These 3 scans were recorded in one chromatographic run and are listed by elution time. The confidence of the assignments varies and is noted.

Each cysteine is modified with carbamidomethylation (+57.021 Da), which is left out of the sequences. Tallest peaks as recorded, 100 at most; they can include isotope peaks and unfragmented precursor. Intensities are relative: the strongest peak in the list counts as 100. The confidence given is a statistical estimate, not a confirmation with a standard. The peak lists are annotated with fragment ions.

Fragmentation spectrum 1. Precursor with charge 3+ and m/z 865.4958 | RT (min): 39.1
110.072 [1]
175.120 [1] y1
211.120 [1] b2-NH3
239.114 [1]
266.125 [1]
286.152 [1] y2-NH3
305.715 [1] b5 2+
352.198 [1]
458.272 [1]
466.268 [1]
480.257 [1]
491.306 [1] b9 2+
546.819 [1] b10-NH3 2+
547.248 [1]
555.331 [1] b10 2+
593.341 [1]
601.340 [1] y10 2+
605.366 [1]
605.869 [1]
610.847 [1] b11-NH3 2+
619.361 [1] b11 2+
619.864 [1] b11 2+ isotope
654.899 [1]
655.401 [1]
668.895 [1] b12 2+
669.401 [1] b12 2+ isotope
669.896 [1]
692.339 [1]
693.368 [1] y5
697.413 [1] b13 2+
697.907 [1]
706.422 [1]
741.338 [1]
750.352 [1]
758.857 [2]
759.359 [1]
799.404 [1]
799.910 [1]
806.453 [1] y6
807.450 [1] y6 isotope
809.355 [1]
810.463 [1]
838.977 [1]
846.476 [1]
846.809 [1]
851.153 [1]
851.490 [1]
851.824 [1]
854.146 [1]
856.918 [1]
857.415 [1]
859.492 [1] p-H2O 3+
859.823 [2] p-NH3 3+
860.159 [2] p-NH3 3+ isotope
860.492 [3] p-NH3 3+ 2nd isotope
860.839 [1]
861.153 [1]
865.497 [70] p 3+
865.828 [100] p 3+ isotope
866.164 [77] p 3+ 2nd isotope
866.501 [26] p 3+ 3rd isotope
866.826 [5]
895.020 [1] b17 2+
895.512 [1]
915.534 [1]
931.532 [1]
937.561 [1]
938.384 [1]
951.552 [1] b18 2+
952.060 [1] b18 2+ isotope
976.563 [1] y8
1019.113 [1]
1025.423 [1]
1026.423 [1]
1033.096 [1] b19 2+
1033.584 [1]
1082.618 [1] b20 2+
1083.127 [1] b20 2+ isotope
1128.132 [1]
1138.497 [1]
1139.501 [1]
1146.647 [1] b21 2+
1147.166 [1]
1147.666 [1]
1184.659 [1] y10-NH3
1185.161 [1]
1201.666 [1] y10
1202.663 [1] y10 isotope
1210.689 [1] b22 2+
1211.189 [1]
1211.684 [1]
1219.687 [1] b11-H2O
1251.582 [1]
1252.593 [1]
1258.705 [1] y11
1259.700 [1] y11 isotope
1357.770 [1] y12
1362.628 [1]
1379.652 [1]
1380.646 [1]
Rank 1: ARLLRGQSVQQVGPQGLLYVQQR
Assignment confidence: confident
Could also be: none in contention
From protein: Protein N-terminal asparagine amidohydrolase (NTAN1, Q96AB6)
Species: Homo sapiens
Probably mixed in: LTHQLLSEFDRQED, charge 2, m/z 865.92; its peaks: b3 352.20, b4 480.26, y4 547.25, b5 593.34, b6 706.42, y7 938.38, y8 1025.42, y9 1138.50, y10 1251.58, y11 1379.65

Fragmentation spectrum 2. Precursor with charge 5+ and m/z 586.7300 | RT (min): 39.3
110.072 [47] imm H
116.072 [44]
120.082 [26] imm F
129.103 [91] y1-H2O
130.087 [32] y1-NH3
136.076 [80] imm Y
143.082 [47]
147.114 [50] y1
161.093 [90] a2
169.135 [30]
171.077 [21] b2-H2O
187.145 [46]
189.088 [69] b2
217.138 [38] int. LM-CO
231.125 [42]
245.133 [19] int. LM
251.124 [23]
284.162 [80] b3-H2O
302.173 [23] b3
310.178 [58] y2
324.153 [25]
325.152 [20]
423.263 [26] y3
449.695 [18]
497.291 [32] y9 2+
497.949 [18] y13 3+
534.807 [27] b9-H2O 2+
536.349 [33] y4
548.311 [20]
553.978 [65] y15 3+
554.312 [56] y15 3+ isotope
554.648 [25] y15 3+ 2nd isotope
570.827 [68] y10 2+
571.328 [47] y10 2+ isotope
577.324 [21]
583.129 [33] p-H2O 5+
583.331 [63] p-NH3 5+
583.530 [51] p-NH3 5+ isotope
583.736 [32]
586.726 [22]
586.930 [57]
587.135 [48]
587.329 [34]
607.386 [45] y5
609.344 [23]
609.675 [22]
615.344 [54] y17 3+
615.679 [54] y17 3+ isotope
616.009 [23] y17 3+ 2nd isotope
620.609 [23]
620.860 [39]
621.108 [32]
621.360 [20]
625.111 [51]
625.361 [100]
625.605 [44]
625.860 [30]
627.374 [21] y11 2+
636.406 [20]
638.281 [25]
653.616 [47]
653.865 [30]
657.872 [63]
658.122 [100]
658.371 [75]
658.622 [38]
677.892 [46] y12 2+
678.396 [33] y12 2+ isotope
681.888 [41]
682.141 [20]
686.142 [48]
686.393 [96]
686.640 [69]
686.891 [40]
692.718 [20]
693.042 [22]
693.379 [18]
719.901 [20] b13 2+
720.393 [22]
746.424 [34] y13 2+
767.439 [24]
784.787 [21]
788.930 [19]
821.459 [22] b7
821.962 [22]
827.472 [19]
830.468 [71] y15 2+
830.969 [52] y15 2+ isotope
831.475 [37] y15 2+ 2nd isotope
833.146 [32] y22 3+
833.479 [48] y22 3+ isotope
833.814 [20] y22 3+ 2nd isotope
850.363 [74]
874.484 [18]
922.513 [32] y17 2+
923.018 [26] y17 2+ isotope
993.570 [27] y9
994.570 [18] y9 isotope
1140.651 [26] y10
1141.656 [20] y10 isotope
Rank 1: STLMFLKKHPSPAHTLFSGNKALLYK
Assignment confidence: confident
Could also be: none in contention
From protein: Protein N-terminal asparagine amidohydrolase (NTAN1, Q96AB6)
Species: Homo sapiens

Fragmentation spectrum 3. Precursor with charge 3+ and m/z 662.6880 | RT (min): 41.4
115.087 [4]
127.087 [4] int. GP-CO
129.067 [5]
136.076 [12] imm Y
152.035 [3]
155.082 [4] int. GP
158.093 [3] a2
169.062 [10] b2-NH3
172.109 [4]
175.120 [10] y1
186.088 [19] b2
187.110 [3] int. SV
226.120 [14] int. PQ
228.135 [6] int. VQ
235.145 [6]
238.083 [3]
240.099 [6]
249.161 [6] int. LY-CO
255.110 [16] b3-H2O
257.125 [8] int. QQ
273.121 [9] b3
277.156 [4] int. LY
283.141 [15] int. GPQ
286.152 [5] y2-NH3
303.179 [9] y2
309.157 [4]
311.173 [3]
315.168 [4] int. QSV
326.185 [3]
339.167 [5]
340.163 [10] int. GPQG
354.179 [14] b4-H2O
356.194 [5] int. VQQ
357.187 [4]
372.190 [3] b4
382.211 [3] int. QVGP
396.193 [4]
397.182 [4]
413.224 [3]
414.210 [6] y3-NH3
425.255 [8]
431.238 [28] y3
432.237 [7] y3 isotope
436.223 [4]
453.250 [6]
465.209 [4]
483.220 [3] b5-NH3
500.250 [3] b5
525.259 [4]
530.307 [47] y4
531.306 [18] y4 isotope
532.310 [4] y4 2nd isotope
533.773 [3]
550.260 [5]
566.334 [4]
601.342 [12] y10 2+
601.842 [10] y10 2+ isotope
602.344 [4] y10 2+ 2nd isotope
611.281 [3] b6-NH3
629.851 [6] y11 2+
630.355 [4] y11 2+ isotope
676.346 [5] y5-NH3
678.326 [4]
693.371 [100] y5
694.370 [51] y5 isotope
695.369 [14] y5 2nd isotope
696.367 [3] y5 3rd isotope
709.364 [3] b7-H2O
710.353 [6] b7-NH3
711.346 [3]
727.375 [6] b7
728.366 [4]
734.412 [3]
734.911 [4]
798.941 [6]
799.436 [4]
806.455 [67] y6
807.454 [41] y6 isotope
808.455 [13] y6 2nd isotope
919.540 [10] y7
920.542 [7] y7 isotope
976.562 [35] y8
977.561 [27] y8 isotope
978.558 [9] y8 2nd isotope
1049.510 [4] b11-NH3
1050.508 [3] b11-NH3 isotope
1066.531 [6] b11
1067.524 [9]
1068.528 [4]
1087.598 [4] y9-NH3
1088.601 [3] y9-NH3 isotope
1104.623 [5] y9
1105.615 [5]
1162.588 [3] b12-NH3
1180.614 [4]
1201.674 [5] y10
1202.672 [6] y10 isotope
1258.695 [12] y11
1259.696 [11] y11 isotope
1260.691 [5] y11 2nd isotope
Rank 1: GQSVQQVGPQGLLYVQQR selected as M+1
Assignment confidence: tentative
Could also be: GQSVQQ[Deamidated]VGPQGLLYVQQR [doubtful]; GQSVQ[Deamidated]QVGPQGLLYVQQR [doubtful]
From protein: Protein N-terminal asparagine amidohydrolase (NTAN1, Q96AB6)
Species: Homo sapiens

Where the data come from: The material is from Homo sapiens. The protease here was trypsin. Fragmentation used: HCD.